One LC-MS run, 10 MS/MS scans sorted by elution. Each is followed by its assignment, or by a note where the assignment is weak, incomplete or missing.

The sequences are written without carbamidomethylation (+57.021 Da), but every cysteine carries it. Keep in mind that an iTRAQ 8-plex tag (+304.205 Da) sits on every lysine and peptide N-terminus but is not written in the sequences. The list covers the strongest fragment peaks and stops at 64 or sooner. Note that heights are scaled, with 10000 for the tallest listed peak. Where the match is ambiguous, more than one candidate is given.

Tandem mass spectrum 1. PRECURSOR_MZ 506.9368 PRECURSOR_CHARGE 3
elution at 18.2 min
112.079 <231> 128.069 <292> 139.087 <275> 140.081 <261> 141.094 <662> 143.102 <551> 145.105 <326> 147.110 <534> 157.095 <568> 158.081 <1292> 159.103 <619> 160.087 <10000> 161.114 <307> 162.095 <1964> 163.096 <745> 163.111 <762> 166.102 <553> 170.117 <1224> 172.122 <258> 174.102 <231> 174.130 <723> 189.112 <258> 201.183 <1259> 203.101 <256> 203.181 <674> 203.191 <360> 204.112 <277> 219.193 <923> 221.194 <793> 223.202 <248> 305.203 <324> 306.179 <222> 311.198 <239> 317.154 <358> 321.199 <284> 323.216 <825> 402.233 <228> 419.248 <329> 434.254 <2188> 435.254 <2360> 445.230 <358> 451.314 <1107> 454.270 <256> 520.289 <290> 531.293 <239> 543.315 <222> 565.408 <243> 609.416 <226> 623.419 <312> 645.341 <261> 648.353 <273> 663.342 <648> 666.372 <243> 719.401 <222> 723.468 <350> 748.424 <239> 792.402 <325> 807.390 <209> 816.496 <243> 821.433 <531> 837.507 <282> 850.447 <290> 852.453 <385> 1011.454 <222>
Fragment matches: none made
Peptide candidates: no confident match

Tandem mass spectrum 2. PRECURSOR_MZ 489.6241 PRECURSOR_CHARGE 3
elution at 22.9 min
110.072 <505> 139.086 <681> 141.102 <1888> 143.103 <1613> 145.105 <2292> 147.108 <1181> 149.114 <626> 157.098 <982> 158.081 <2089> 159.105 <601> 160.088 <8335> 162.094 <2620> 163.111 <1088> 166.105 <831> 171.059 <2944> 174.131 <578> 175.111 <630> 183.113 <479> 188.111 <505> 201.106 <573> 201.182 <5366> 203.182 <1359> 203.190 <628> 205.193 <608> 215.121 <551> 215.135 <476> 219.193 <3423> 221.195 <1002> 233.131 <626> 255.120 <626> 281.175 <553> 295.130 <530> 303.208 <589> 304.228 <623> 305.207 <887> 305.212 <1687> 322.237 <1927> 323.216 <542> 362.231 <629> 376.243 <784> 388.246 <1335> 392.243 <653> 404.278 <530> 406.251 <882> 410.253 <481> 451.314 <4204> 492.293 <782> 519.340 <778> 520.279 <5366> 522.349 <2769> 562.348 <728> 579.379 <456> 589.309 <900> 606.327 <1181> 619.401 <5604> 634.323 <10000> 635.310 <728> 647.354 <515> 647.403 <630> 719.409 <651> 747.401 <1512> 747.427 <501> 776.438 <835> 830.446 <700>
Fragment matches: none made
Peptide candidates: unidentified

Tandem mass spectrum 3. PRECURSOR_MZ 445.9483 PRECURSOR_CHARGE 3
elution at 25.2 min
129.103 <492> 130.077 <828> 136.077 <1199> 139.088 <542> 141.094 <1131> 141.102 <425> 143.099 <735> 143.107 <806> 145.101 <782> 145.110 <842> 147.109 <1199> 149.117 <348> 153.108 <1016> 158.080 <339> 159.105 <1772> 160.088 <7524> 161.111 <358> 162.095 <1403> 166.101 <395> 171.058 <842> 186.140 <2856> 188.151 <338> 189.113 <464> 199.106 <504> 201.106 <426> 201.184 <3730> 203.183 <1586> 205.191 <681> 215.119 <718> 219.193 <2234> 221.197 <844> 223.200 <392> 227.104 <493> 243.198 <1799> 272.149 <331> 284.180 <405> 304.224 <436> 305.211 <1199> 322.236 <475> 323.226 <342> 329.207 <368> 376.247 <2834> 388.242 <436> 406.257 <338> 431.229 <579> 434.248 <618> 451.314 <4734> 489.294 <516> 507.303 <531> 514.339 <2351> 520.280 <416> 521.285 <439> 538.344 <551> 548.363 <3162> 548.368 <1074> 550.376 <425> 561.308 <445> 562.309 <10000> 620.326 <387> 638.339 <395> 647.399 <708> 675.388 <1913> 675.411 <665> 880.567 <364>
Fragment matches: 305.211: cleaved tag; 376.247: b1; 451.314: y1; 548.368: y2; 562.309: b3; 647.399: a4; 675.388: b4
Peptide candidates:
#1 AADILPK (confidence 0.65)
#2 something unlisted (confidence 0.35)

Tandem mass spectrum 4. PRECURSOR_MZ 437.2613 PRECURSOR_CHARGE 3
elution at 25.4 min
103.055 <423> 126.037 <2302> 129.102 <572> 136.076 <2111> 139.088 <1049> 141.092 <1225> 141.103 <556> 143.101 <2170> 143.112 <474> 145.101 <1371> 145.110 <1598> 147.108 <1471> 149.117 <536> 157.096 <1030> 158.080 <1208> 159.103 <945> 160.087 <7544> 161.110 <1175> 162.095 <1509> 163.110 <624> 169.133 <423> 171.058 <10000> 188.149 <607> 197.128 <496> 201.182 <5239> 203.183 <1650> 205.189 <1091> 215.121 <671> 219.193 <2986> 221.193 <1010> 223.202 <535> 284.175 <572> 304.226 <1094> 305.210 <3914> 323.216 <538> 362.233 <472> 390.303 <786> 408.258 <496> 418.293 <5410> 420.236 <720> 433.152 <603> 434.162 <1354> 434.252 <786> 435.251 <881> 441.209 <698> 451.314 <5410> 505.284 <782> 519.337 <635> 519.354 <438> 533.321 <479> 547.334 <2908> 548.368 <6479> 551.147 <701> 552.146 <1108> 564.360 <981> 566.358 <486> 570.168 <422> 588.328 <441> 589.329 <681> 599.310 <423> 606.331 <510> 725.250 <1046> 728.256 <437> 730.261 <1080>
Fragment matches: none made
Peptide candidates: unassigned

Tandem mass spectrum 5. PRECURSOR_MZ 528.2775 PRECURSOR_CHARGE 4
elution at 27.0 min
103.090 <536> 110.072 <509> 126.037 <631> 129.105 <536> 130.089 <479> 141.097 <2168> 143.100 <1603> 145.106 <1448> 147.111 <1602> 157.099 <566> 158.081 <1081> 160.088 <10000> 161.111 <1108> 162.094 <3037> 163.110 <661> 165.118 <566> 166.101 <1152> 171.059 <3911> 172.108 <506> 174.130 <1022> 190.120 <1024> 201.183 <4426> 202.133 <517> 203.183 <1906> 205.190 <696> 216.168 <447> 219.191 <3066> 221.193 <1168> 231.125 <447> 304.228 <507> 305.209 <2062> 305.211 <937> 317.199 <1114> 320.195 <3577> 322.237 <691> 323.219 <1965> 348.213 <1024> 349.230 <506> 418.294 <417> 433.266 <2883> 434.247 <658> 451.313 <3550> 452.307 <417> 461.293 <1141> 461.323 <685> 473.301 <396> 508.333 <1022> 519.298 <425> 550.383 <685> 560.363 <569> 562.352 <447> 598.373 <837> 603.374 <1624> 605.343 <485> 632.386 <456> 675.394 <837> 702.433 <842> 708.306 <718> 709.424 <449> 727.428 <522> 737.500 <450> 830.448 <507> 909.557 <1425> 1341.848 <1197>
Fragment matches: none made
Peptide candidates: no peptide assigned

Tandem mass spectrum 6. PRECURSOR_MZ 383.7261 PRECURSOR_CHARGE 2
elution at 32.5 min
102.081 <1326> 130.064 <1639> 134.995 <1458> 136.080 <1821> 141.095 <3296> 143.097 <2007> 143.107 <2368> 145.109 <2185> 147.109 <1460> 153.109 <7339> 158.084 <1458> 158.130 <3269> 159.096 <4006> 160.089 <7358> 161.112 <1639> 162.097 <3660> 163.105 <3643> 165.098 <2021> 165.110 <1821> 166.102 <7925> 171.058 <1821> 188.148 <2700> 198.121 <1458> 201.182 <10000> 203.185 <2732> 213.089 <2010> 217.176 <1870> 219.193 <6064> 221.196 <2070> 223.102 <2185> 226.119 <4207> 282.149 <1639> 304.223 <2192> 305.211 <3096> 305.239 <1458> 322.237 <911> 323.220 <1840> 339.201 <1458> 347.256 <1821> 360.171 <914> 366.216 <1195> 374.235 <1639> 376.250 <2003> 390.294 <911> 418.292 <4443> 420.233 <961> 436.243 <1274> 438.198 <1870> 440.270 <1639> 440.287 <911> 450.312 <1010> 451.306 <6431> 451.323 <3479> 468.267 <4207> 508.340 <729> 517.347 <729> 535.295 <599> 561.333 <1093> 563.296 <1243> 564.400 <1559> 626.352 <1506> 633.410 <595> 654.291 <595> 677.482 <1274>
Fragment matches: none made
Peptide candidates: none found

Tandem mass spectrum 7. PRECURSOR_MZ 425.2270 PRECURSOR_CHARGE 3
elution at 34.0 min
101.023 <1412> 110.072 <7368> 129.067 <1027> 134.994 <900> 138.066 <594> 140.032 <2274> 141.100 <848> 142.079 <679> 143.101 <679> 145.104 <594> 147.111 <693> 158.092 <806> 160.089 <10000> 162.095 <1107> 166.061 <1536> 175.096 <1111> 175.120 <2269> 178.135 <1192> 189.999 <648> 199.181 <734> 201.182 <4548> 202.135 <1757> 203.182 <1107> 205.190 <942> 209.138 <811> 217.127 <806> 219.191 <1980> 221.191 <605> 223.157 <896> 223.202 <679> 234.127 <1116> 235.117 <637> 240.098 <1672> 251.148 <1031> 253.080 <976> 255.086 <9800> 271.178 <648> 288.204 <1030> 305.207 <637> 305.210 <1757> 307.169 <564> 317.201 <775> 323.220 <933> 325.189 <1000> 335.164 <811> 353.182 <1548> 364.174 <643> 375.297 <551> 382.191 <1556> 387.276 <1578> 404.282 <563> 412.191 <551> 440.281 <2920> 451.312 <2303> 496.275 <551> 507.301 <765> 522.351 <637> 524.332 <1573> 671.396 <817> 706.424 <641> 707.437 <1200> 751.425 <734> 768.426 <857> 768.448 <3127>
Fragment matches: none made
Peptide candidates: none found

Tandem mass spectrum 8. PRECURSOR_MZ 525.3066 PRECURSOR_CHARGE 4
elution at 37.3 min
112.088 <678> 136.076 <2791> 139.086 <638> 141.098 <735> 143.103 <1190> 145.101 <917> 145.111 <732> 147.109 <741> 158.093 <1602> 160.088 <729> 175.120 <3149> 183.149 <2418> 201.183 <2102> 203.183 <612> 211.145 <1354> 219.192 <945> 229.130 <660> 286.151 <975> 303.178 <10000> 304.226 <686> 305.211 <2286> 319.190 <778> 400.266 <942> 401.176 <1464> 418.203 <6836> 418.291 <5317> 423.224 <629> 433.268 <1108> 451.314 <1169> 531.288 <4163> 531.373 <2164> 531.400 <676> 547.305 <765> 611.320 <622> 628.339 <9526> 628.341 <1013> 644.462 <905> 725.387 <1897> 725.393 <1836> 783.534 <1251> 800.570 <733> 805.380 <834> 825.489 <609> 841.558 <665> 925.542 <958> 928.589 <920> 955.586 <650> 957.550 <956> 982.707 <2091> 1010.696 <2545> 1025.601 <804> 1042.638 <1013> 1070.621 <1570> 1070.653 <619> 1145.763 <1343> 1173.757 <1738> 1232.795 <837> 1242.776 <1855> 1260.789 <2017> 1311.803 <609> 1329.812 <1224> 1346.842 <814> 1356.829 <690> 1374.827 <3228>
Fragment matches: 136.076: immonium Y; 158.093: y1-17; 175.120: y1; 229.130: y2-17; 286.151: y3-17; 303.178: y3; 305.211: cleaved tag; 418.291: b1; 531.373: b2; 644.462: b3; 783.534: b4-17; 800.570: b4; 982.707: a6; 1010.696: b6; 1145.763: a7; 1173.757: b7; 1232.795: a8; 1242.776: b8-18; 1260.789: b8; 1346.842: a9; 1356.829: b9-18; 1374.827: b9
Peptide candidates:
#1 ILIRPLYSNPPLNGAR (confidence 0.85)
#2 something unlisted (confidence 0.15)
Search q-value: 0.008

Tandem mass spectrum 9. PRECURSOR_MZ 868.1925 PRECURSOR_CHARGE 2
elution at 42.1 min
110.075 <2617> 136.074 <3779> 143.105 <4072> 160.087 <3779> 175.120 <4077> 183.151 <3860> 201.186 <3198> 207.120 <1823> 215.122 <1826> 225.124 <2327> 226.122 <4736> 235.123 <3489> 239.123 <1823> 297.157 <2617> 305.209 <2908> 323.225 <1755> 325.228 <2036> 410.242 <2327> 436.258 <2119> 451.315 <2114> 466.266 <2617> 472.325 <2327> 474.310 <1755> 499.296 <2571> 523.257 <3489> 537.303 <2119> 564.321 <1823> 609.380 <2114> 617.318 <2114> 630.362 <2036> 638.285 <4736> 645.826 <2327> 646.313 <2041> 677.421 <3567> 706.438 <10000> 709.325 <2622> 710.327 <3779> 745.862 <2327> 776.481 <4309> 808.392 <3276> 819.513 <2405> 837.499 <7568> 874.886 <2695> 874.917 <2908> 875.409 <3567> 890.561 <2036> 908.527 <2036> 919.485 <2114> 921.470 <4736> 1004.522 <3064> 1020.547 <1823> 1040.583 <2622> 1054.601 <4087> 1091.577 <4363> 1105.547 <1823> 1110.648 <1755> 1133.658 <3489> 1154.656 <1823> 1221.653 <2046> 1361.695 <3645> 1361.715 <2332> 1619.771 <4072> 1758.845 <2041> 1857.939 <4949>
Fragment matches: none made
Peptide candidates: none found
Some peaks fit a peptide that may have been co-isolated: RGGGGSGGGGTQGAEEEPPPPLQAVLVADSFNR, charge 4, m/z 867.94; its peaks: 175.120: y1; 638.285: y5; 709.325: y6; 808.392: y7; 1004.522: b10; 1020.547: y9; 1619.771: b16

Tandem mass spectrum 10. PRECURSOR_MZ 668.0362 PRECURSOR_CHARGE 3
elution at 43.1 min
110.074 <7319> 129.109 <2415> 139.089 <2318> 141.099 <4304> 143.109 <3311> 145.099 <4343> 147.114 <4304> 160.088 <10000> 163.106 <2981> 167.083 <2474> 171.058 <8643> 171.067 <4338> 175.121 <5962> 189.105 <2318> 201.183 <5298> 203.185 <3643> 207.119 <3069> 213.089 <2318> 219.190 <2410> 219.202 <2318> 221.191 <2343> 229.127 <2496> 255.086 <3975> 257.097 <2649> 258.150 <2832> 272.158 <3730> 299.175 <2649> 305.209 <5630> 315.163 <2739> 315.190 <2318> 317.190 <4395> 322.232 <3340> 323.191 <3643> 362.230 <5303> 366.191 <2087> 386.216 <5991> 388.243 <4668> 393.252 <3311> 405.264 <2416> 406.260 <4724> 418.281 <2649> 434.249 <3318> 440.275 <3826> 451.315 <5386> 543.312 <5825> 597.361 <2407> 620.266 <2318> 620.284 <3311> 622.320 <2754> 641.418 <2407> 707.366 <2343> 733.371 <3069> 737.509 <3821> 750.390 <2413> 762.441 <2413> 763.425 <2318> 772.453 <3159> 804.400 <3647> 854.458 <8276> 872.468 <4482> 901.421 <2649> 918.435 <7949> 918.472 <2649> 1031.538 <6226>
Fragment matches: none made
Peptide candidates: none found

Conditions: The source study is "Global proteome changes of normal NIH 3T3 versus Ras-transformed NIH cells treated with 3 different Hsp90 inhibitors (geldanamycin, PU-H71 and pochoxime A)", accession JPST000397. Organism of origin: Mus musculus. Conditions of this sample: material: cultured fibroblast cells; time: 24 h treatment; medium: DMEM with 10% fetal bovine serum; mixed in run: normal NIH-3T3 and Ras-transformed NIH-3T3 cells treated with vehicle (DMSO), geldanamycin, PU-H71 or pochoxime A. Proteolytic enzyme: trypsin. Instrument of acquisition: TripleTOF 5600.